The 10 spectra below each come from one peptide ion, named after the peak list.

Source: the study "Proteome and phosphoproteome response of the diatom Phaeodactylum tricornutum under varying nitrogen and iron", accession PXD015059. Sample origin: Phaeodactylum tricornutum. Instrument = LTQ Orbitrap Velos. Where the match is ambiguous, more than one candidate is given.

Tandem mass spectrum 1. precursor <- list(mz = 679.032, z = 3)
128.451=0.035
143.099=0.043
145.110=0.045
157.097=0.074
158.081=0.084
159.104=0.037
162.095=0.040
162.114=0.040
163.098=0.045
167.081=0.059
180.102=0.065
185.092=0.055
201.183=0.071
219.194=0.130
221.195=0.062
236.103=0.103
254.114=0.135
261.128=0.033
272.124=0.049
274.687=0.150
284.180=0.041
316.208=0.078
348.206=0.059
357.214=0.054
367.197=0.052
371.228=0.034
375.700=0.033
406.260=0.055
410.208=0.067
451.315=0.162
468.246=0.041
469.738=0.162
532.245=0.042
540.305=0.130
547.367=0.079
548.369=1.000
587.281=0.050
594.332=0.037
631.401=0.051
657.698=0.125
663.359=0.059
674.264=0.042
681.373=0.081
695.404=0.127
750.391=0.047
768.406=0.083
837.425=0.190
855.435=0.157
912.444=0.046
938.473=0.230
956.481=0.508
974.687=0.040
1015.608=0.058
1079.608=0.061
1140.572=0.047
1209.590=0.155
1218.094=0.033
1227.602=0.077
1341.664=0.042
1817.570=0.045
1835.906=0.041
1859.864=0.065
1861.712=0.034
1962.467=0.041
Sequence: [iTRAQ8plex]-NILYSLATC[Carbamidomethyl]DEK[iTRAQ8plex]
Certainty: 98%
Ion assignments:
| m/z | ion |
|---|---|
| 348.206 | y3^2 |
| 451.315 | y1 |
| 469.738 | y5-18^2 |
| 695.404 | y3 |
| 837.425 | y4-18 |
| 855.435 | y4 |
| 938.473 | y5-18 |
| 956.481 | y5 |
| 1079.608 | b7 |
| 1140.572 | y7 |
| 1209.590 | y8-18 |
| 1227.602 | y8 |

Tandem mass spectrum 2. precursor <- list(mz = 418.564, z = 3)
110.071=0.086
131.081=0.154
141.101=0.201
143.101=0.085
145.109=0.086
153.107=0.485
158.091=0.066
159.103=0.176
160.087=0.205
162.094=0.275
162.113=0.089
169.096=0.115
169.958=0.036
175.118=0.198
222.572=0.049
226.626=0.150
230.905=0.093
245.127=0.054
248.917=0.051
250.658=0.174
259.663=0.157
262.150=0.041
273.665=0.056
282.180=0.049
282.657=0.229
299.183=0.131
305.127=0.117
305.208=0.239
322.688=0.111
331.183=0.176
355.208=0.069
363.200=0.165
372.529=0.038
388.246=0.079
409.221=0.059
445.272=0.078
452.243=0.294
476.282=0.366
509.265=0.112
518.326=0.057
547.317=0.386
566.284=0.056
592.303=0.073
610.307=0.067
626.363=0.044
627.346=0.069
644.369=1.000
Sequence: [iTRAQ8plex]-M[Oxidation]GTPALTSR
Certainty: 99%
Ion assignments:
| m/z | ion |
|---|---|
| 141.101 | internal-PA-28 |
| 158.091 | y1-17 |
| 169.096 | internal-PA |
| 175.118 | y1 |
| 245.127 | y2-17 |
| 262.150 | y2 |
| 282.180 | internal-PAL |
| 305.208 | whole tag |
| 322.688 | y6^2 |
| 363.200 | y3 |
| 445.272 | b2-64 |
| 452.243 | b1 |
| 476.282 | y4 |
| 509.265 | b2 |
| 547.317 | y5 |
| 592.303 | b3-18 |
| 610.307 | b3 |
| 626.363 | y6-18 |
| 627.346 | y6-17 |
| 644.369 | y6 |

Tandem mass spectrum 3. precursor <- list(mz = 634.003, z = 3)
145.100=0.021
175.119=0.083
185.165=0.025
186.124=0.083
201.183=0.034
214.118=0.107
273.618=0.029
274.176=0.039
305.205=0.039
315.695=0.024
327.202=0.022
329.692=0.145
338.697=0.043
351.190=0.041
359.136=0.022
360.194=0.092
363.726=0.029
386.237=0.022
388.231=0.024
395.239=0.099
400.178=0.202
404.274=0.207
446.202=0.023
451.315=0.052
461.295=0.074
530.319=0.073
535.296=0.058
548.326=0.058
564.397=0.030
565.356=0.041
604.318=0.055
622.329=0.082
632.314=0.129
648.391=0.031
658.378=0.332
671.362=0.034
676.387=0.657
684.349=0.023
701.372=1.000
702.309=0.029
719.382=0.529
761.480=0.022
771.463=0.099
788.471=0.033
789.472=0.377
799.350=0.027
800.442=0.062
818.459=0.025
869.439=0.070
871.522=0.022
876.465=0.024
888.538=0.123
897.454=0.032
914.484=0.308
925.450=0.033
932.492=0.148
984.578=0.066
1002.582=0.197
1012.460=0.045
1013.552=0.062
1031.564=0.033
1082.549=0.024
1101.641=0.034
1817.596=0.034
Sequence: [iTRAQ8plex]-VGSQLVNVPS[Phospho]FNVR
Certainty: 99%
Ion assignments:
| m/z | ion |
|---|---|
| 175.119 | y1 |
| 186.124 | internal-VN-28 |
| 214.118 | internal-VN |
| 274.176 | y2 |
| 327.202 | internal-LVN |
| 351.190 | y6-98^2 |
| 388.231 | y3 |
| 400.178 | y6^2 |
| 404.274 | b1 |
| 461.295 | b2 |
| 530.319 | b3-18 |
| 535.296 | y4 |
| 548.326 | b3 |
| 604.318 | y5-98 |
| 648.391 | a4 |
| 658.378 | b4-18 |
| 671.362 | y12-98^2 |
| 676.387 | b4 |
| 701.372 | y6-98 |
| 702.309 | y5 |
| 761.480 | a5 |
| 771.463 | b5-18 |
| 789.472 | b5 |
| 799.350 | y6 |
| 800.442 | y7-98 |
| 871.522 | b6-17 |
| 888.538 | b6 |
| 914.484 | y8-98 |
| 984.578 | b7-18 |
| 1002.582 | b7 |
| 1012.460 | y8 |
| 1013.552 | y9-98 |
| 1101.641 | b8 |

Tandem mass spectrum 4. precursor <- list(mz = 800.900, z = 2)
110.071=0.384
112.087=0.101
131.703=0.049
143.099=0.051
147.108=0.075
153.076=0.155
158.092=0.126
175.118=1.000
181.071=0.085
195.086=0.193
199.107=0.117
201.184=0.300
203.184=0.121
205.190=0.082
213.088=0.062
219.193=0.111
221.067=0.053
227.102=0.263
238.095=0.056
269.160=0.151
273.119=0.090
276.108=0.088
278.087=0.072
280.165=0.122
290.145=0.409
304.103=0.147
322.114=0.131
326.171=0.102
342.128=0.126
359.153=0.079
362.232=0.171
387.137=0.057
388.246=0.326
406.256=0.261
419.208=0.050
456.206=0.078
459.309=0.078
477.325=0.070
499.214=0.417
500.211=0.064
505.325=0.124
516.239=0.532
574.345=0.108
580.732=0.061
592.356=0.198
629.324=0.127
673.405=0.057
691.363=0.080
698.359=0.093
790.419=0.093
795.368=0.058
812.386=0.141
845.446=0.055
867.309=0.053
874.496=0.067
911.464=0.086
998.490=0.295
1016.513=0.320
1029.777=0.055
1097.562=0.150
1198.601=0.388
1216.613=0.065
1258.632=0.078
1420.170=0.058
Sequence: [iTRAQ8plex]-TVSVNS[Phospho]IPEDR
Certainty: 99%
Ion assignments:
| m/z | ion |
|---|---|
| 112.087 | imm R-17 |
| 158.092 | y1-17 |
| 175.118 | y1 |
| 199.107 | internal-PE-28 |
| 227.102 | internal-PE |
| 273.119 | y2-17 |
| 290.145 | y2 |
| 342.128 | internal-PED |
| 406.256 | b1 |
| 477.325 | a2 |
| 499.214 | y4-17 |
| 500.211 | y4-17 M+1 |
| 505.325 | b2 |
| 516.239 | y4 |
| 574.345 | b3-18 |
| 592.356 | b3 |
| 629.324 | y5 |
| 812.386 | y7-98 |
| 874.496 | b6-98 |
| 911.464 | y8-98 |
| 998.490 | y9-98 |
| 1097.562 | y10-98 |

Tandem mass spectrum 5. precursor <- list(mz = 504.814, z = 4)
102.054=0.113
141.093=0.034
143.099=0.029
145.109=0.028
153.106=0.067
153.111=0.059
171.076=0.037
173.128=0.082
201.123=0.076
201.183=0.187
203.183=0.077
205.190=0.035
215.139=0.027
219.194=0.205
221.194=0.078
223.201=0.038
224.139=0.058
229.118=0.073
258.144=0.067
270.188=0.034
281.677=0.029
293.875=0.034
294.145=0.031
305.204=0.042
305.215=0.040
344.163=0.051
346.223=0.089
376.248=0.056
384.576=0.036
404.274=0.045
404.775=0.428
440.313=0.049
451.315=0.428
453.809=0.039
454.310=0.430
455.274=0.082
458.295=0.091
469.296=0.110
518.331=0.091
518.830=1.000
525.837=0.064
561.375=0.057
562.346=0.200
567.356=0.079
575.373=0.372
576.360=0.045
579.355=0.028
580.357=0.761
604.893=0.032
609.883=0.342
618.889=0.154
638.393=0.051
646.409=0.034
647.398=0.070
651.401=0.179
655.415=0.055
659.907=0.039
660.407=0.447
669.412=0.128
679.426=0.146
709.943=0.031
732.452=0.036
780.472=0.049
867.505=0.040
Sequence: [iTRAQ8plex]-AK[iTRAQ8plex]VELSTVEK[iTRAQ8plex]
Certainty: 99%
Ion assignments:
| m/z | ion |
|---|---|
| 102.054 | imm E |
| 173.128 | internal-LS-28 |
| 201.123 | internal-LS |
| 229.118 | internal-VE |
| 281.677 | y2-18^2 |
| 305.215 | whole tag |
| 376.248 | b1 |
| 404.775 | b2^2 |
| 451.315 | y1 |
| 454.310 | b3^2 |
| 518.830 | b4^2 |
| 562.346 | y2-18 |
| 575.373 | b5^2 |
| 580.357 | y2 |
| 609.883 | b6-18^2 |
| 618.889 | b6^2 |
| 660.407 | b7-18^2 |
| 669.412 | b7^2 |
| 679.426 | y3 |
| 709.943 | b8-18^2 |
| 780.472 | y4 |
| 867.505 | y5 |

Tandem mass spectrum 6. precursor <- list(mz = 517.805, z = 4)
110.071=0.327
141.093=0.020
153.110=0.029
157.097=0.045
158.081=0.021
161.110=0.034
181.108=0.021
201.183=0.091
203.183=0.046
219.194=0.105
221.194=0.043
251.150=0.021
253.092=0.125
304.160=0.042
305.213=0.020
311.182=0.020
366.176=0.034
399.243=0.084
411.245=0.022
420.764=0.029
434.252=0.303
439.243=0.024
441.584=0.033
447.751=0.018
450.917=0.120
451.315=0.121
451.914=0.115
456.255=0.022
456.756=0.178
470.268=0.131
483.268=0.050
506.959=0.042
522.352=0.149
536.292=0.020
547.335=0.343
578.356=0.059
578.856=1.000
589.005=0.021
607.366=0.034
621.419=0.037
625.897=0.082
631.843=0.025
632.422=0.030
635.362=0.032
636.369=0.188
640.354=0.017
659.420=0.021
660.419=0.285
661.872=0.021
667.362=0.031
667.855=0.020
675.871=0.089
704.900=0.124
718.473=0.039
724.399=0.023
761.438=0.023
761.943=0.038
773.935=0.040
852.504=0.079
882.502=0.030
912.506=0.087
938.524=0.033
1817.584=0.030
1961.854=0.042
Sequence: [iTRAQ8plex]-EILHDPGRGAPVAK[iTRAQ8plex]
Certainty: 99%
Ion assignments:
| m/z | ion |
|---|---|
| 110.071 | imm H |
| 251.150 | internal-LH |
| 253.092 | internal-HD |
| 305.213 | whole tag |
| 311.182 | internal-PGR |
| 366.176 | internal-LHD |
| 399.243 | b4^2 |
| 434.252 | b1 |
| 439.243 | internal-PGRGA |
| 447.751 | b5-18^2 |
| 450.917 | b10^3 |
| 451.315 | y1 |
| 456.756 | b5^2 |
| 470.268 | y11^3 |
| 483.268 | b11^3 |
| 522.352 | y2 |
| 536.292 | internal-PGRGAP |
| 547.335 | b2 |
| 578.856 | y9^2 |
| 621.419 | y3 |
| 631.843 | b9-17^2 |
| 632.422 | a3 |
| 636.369 | y10^2 |
| 640.354 | b9^2 |
| 660.419 | b3 |
| 667.362 | b10-17^2 |
| 667.855 | b10-17^2 M+1 |
| 675.871 | b10^2 |
| 704.900 | y11^2 |
| 718.473 | y4 |
| 724.399 | b11^2 |
| 761.438 | y12^2 |
| 761.943 | y12^2 M+1 |
| 773.935 | b12^2 |
| 912.506 | b5 |

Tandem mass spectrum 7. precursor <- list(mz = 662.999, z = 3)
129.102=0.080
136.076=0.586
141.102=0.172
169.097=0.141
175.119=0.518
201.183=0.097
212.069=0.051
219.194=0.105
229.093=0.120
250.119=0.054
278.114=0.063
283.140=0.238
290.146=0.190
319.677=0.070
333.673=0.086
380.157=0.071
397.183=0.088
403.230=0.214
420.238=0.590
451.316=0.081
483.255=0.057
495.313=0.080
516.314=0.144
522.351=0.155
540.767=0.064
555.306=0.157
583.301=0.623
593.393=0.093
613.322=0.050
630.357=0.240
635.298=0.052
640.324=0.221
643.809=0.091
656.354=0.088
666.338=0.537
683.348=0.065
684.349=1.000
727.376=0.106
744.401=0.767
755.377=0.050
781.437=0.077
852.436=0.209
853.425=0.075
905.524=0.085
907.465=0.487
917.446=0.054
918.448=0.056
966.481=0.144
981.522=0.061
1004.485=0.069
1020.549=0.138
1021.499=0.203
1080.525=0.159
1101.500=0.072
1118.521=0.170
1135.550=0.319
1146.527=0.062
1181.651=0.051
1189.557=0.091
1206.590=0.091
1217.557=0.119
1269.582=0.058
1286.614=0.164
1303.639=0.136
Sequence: [iTRAQ8plex]-DYTPANNYNNLLDR
Certainty: 99%
Ion assignments:
| m/z | ion |
|---|---|
| 136.076 | imm Y |
| 141.102 | internal-PA-28 |
| 169.097 | internal-PA |
| 175.119 | y1 |
| 229.093 | internal-NN |
| 250.119 | internal-NY-28 |
| 278.114 | internal-NY |
| 283.140 | internal-PAN |
| 290.146 | y2 |
| 397.183 | internal-PANN |
| 403.230 | y3 |
| 420.238 | b1 |
| 516.314 | y4 |
| 555.306 | a2 |
| 583.301 | b2 |
| 630.357 | y5 |
| 643.809 | y11-17^2 |
| 656.354 | a3 |
| 666.338 | b3-18 |
| 684.349 | b3 |
| 727.376 | y6-17 |
| 744.401 | y6 |
| 852.436 | b5 |
| 907.465 | y7 |
| 966.481 | b6 |
| 1004.485 | y8-17 |
| 1021.499 | y8 |
| 1080.525 | b7 |
| 1118.521 | y9-17 |
| 1135.550 | y9 |
| 1189.557 | y10-17 |
| 1206.590 | y10 |
| 1286.614 | y11-17 |
| 1303.639 | y11 |

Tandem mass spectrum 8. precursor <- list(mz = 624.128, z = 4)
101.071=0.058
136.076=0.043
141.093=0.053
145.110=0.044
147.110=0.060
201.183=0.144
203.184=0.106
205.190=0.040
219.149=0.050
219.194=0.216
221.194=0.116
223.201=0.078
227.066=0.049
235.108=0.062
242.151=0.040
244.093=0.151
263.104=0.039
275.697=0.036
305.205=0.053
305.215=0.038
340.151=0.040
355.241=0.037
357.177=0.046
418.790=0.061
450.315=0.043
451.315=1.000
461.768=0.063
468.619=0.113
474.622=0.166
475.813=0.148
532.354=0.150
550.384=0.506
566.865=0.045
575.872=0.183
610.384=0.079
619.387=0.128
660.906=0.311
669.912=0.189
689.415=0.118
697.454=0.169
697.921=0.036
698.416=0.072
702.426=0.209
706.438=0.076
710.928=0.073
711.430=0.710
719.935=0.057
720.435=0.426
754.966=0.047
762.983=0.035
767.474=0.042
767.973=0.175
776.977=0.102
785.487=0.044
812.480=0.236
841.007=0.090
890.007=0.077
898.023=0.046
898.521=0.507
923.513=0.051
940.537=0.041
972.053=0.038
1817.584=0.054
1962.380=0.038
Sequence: [iTRAQ8plex]-K[iTRAQ8plex]VNISSTTLQDFVK[iTRAQ8plex] with an M+1 precursor
Certainty: 99%
Ion assignments:
| m/z | ion |
|---|---|
| 101.071 | imm Q |
| 235.108 | internal-DF-28 |
| 242.151 | internal-LQ |
| 244.093 | internal-QD |
| 263.104 | internal-DF |
| 275.697 | y2^2 |
| 305.215 | whole tag |
| 357.177 | internal-LQD |
| 418.790 | b2^2 |
| 451.315 | y1 |
| 461.768 | y5-18^2 |
| 475.813 | b3^2 |
| 532.354 | b4^2 |
| 550.384 | y2 |
| 566.865 | b5-18^2 |
| 575.872 | b5^2 |
| 610.384 | b6-18^2 |
| 619.387 | b6^2 |
| 660.906 | b7-18^2 |
| 669.912 | b7^2 |
| 697.454 | y3 |
| 711.430 | b8-18^2 |
| 720.435 | b8^2 |
| 767.973 | b9-18^2 |
| 776.977 | b9^2 |
| 812.480 | y4 |
| 841.007 | b10^2 |
| 890.007 | b11-17^2 |
| 898.521 | b11^2 |
| 923.513 | y5-17 |
| 940.537 | y5 |
| 972.053 | b12^2 |

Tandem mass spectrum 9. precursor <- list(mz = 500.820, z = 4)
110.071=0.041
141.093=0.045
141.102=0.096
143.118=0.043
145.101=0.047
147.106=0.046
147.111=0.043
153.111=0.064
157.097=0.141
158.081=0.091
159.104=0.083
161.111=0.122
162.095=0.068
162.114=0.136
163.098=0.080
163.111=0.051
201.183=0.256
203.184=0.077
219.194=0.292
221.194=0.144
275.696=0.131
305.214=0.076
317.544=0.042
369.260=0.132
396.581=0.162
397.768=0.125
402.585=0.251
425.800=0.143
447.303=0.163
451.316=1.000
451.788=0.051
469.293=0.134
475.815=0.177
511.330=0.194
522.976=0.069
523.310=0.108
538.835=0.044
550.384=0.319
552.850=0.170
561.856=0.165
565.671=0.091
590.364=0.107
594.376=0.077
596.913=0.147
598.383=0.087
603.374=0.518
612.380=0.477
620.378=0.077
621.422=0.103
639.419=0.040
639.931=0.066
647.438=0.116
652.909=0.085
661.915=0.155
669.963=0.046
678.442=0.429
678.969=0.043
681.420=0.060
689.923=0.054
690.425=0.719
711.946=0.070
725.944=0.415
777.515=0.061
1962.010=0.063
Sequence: [iTRAQ8plex]-GK[iTRAQ8plex]VGATTVGAVK[iTRAQ8plex]
Certainty: 98%
Ion assignments:
| m/z | ion |
|---|---|
| 157.097 | internal-VG |
| 275.696 | y2^2 |
| 305.214 | whole tag |
| 397.768 | b2^2 |
| 447.303 | b3^2 |
| 451.316 | y1 |
| 475.815 | b4^2 |
| 511.330 | b5^2 |
| 550.384 | y2 |
| 552.850 | b6-18^2 |
| 561.856 | b6^2 |
| 603.374 | b7-18^2 |
| 612.380 | b7^2 |
| 621.422 | y3 |
| 652.909 | b8-18^2 |
| 661.915 | b8^2 |
| 678.442 | y4 |
| 681.420 | b9-18^2 |
| 690.425 | b9^2 |
| 725.944 | b10^2 |
| 777.515 | y5 |

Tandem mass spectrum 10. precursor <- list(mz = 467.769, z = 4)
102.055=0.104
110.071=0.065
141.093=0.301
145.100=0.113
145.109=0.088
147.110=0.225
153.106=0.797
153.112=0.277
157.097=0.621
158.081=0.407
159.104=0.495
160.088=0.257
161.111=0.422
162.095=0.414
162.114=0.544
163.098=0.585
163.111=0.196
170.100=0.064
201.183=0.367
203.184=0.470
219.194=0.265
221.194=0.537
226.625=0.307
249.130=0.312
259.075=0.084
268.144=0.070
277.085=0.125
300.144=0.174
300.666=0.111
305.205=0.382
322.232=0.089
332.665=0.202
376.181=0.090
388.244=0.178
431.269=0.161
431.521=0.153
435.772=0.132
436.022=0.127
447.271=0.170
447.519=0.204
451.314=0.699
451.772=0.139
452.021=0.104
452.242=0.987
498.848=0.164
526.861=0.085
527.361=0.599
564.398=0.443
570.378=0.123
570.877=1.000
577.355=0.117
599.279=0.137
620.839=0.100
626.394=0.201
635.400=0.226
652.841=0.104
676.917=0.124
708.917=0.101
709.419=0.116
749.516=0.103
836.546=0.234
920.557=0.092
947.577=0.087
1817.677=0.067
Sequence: [iTRAQ8plex]-M[Oxidation]M[Oxidation]ESGK[iTRAQ8plex]LK[iTRAQ8plex]
Certainty: 99%
Ion assignments:
| m/z | ion |
|---|---|
| 102.055 | imm E |
| 305.205 | whole tag |
| 451.314 | y1 |
| 451.772 | precursor-64^4 |
| 452.021 | precursor-64^4 M+1 |
| 452.242 | b1 |
| 498.848 | y3^2 |
| 527.361 | y4^2 |
| 564.398 | y2 |
| 570.877 | y5^2 |
| 577.355 | internal-SGK[iTRAQ8plex] |
| 599.279 | b2 |
| 626.394 | y6-18^2 |
| 635.400 | y6^2 |
| 652.841 | b6^2 |
| 676.917 | y7-64^2 |
| 708.917 | y7^2 |
| 709.419 | y7^2 M+1 |